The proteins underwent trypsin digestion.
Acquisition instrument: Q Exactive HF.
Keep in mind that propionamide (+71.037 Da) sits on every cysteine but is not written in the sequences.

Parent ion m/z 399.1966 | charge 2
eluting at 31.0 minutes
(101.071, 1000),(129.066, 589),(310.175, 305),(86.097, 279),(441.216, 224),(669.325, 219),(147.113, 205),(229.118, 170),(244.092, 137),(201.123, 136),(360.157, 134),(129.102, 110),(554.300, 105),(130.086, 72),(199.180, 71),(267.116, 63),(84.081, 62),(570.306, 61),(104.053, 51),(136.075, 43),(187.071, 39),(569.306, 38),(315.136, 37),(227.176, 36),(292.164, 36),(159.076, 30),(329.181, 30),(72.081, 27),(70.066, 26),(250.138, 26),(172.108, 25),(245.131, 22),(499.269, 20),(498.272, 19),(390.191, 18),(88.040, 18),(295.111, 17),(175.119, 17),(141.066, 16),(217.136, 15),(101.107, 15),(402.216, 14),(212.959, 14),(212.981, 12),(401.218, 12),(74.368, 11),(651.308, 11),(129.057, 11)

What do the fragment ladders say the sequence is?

The precursor ion (m/z 399.1966, charge 2+) has a neutral mass of 796.379 Da.

The y-ion series, read from the C-terminus, with a start of 19.018 (water plus a proton):
y1 147.113: +128.095 = K
y2 310.175: +163.062 = Y
y3 441.216: +131.041 = M
y4 554.300: +113.084 = L/I
y5 669.325: +115.025 = D
The last y ion falls 128.06 short of MH+, which corresponds to a gap (could be Q, or A + G, in either order)

Reading the b ions from the N-terminus, with a proton (1.007) as the start:
b? 129.066: +128.059 = a gap (could be Q, or A + G, in either order)
b? 244.092: +115.026 = D

So far the sequence reads <gap 128.059>DLMYK, with masses in place of the unread parts. L stands for leucine or isoleucine, which have the same mass.

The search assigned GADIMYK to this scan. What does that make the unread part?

Gap 128.059 -> GA (128.059)
Total: 796.379 Da calculated, 796.379 Da from the precursor.

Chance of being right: 0.98
Peak identities: imm(K-NH3) at 84.081, imm(L/I) at 86.097, imm(D) at 88.040, a2 at 101.071, imm(K) at 101.107, imm(M) at 104.053, b2 at 129.066, y1-H2O at 129.102, y1-NH3 at 130.086, imm(Y) at 136.075, y1 at 147.113, internal AD-CO at 159.076, internal AD at 187.071, internal DI-CO at 201.123, internal IM-CO at 217.136, internal DI at 229.118, b3 at 244.092, internal IM at 245.131, internal MY-CO at 267.116, y2-H2O at 292.164, internal MY at 295.111, y2 at 310.175, internal DIM at 360.157, precursor-H2O(2+) at 390.191, y3 at 441.216, y4 at 554.300, y5 at 669.325